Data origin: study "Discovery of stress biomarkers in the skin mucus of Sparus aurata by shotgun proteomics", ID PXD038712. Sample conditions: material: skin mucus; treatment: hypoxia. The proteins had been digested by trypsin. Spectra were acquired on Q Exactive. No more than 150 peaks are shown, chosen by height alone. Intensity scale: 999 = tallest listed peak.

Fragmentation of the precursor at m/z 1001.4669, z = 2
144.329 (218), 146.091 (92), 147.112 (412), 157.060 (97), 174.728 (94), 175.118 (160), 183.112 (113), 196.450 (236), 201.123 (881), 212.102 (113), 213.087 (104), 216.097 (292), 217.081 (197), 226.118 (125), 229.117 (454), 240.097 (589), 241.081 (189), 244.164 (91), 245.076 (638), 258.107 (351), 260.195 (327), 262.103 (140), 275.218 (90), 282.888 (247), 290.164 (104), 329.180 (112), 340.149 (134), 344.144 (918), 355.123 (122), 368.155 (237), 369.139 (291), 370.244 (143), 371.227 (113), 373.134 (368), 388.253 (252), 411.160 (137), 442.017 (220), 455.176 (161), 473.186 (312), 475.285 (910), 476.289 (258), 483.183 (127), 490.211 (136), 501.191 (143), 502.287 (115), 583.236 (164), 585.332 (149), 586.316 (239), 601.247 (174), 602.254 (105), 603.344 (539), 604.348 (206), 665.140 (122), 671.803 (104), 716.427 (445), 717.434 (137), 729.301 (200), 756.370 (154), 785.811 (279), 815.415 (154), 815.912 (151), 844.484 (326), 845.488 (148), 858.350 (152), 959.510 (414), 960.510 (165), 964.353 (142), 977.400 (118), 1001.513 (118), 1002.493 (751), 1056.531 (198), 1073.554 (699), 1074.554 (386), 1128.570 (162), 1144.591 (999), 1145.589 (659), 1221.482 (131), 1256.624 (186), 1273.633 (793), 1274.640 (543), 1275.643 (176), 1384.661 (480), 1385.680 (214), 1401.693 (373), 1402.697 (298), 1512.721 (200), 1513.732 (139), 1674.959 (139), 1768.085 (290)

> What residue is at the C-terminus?
Lysine (K)

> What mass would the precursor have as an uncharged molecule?
2000.919 Da, i.e. (m/z − 1.00728) × 2.

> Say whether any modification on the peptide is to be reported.
Modifications to report: none.

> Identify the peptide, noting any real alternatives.
DLDEQQEANDQLQSQLK - high

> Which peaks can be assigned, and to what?
y1+ 147.11
a2+ 201.12
QS internal 216.10
DE-CO internal 217.08
b2+ 229.12
EQ-H2O internal 240.10
DE internal 245.08
EQ internal 258.11
y2+ 260.20
LQS internal 329.18
b3+ 344.14
DEQ-H2O internal 355.12
y3-H2O+ 370.24
y3-NH3+ 371.23
DEQ internal 373.13
y3+ 388.25
b4-H2O+ 455.18
b4+ 473.19
y4+ 475.29
y4+ 13C 476.29
DEQQ internal 501.19
b5-H2O+ 583.24
y5-H2O+ 585.33
y5-NH3+ 586.32
b5+ 601.25
b5+ 13C 602.25
y5+ 603.34
y5+ 13C 604.35
y6+ 716.43
y6+ 13C 717.43
b6+ 729.30
y13-H2O++ 756.37
y7+ 844.48
y7+ 13C 845.49
b7+ 858.35
y8+ 959.51
y8+ 13C 960.51
y9-NH3+ 1056.53
y9+ 1073.55
y9+ 13C 1074.55
y10+ 1144.59
y10+ 13C 1145.59
y11+ 1273.63
y11+ 13C 1274.64
y11+ 13C2 1275.64
y12-NH3+ 1384.66
y12+ 1401.69
y12+ 13C 1402.70
y13-NH3+ 1512.72
y13-NH3+ 13C 1513.73